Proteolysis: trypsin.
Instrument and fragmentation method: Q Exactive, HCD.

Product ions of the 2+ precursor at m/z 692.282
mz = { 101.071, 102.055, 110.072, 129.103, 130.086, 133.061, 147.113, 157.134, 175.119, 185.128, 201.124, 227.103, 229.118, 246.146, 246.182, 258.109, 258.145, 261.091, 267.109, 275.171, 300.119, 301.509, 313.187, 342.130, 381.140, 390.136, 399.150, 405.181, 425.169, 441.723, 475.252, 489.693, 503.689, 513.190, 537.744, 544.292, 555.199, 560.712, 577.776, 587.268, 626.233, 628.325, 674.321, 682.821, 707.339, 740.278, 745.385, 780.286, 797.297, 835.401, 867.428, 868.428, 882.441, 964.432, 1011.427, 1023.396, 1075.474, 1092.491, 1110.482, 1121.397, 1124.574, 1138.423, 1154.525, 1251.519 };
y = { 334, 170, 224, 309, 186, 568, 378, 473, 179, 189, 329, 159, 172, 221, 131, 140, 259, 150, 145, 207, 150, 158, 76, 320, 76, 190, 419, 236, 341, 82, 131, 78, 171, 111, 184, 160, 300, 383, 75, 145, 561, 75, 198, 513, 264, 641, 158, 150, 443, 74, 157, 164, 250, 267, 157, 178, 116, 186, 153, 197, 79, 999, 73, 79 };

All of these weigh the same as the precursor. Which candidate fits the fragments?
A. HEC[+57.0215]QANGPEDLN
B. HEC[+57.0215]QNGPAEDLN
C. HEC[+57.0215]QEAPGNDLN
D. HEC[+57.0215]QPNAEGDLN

Answer: A, HEC[+57.0215]QANGPEDLN.

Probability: 99%
Interpreted peaks:
101.071: Q immonium
102.055: E immonium
110.072: H immonium
133.061: y1
227.103: int. PE
229.118: y2-NH3
246.146: y2
267.109: b2
342.130: int. PED
399.150: b7++
503.689: b9-NH3++
555.199: b4
560.712: b10-H2O++
587.268: y5
626.233: b5
740.278: b6
797.297: b7
1023.396: b9
1121.397: b10-NH3
1138.423: b10
1251.519: b11